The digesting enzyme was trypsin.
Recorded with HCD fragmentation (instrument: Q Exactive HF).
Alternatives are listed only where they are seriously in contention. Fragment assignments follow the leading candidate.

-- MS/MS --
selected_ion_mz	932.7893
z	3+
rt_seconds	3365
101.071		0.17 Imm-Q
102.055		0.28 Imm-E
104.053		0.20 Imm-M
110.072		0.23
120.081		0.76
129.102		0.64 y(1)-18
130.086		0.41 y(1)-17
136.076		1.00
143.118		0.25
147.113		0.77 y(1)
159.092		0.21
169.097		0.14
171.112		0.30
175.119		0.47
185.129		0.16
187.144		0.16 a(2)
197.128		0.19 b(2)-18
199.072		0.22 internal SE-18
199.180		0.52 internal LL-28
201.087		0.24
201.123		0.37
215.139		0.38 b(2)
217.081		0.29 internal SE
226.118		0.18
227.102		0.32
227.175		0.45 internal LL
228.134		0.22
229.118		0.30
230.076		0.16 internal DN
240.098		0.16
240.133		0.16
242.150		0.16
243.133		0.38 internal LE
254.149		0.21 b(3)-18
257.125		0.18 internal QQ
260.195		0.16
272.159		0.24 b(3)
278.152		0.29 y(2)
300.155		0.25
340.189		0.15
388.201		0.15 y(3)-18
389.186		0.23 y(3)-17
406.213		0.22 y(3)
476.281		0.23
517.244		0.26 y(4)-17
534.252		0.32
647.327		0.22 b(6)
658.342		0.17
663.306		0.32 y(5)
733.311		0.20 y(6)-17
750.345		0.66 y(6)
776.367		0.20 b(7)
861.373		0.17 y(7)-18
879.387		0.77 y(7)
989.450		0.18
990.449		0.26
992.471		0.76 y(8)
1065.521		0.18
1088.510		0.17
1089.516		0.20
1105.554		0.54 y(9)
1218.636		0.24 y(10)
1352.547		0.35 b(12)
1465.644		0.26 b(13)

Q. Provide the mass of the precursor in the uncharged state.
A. Mass (neutral) 2795.346 Da, computed as (m/z − 1.00728) × 3.

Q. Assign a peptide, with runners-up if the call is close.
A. ITGMMLEMDNSELLILLESEQQMK
Certainty: 99%